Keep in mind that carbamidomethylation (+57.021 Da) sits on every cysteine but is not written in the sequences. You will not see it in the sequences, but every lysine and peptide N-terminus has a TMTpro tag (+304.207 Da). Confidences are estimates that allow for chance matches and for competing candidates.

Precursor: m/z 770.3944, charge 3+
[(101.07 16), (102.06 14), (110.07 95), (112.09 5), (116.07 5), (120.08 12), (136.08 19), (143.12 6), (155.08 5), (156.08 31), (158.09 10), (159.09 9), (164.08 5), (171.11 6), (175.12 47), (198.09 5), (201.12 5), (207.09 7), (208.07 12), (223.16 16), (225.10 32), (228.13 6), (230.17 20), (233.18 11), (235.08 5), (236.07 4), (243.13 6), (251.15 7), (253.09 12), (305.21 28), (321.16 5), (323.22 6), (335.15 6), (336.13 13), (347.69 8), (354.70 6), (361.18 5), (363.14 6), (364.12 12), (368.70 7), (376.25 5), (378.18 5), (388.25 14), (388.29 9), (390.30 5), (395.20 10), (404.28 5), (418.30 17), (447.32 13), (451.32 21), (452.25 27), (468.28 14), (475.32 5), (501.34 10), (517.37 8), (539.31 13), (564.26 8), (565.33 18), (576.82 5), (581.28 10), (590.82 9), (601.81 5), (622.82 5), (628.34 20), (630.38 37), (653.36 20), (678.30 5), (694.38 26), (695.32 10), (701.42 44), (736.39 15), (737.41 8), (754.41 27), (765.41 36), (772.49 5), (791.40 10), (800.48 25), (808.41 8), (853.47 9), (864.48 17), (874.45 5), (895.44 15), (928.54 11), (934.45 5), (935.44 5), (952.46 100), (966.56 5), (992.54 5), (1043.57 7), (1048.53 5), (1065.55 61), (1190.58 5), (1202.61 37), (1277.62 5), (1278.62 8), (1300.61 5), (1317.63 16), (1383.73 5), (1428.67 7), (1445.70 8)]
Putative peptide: M[Oxidation]IEAVQN[Deamidated]HIGSLNWGYR, secure, 99%
Modifications: oxidation on M1 and deamidation on N7
Monoisotopic mass: 2308.1595 Da
Backbone bonds with an ion: 15 of 16
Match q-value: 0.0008
From protein: Thioredoxin reductase 1, cytoplasmic (TXNRD1, Q16881)
Organism: Homo sapiens
Precursor neutral mass: 2308.161 Da
Ions assigned: [(101.07, "Imm-Q"), (102.06, "Imm-E"), (110.07, "Imm-H"), (112.09, "Imm-R-NH3"), (136.08, "Imm-Y"), (143.12, "int(AV-CO)"), (158.09, "y1-NH3"), (159.09, "Imm-W"), (171.11, "int(AV)"), (175.12, "y1"), (201.12, "int(SL)"), (223.16, "int(HI-CO)"), (225.10, "int(N[Deamidated]H-CO)"), (228.13, "int(VQ)"), (243.13, "int(IE)"), (251.15, "int(HI)"), (253.09, "int(N[Deamidated]H)"), (305.21, "whole tag"), (321.16, "y2-NH3"), (378.18, "y3-NH3"), (395.20, "y3"), (452.25, "b1"), (501.34, "b2-CH4SO"), (564.26, "y4-NH3"), (565.33, "b2"), (581.28, "y4"), (601.81, "y10(2+)"), (622.82, "b8(2+)"), (630.38, "b3-CH4SO"), (678.30, "y5-NH3"), (694.38, "b3"), (695.32, "y5"), (701.42, "b4-CH4SO"), (765.41, "b4"), (800.48, "b5-CH4SO"), (808.41, "y6"), (864.48, "b5"), (895.44, "y7"), (928.54, "b6-CH4SO"), (934.45, "y8-H2O"), (935.44, "y8-NH3"), (952.46, "y8"), (992.54, "b6"), (1043.57, "b7-CH4SO"), (1048.53, "y9-NH3"), (1065.55, "y9"), (1202.61, "y10"), (1300.61, "y11-NH3"), (1317.63, "y11"), (1428.67, "y12-NH3"), (1445.70, "y12")]

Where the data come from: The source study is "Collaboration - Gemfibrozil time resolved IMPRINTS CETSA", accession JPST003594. The sample material stems from Homo sapiens. Experimental condition: strain: PC3; fraction: 12. Protein cleavage by trypsin. How were the spectra acquired? On Q Exactive, using HCD.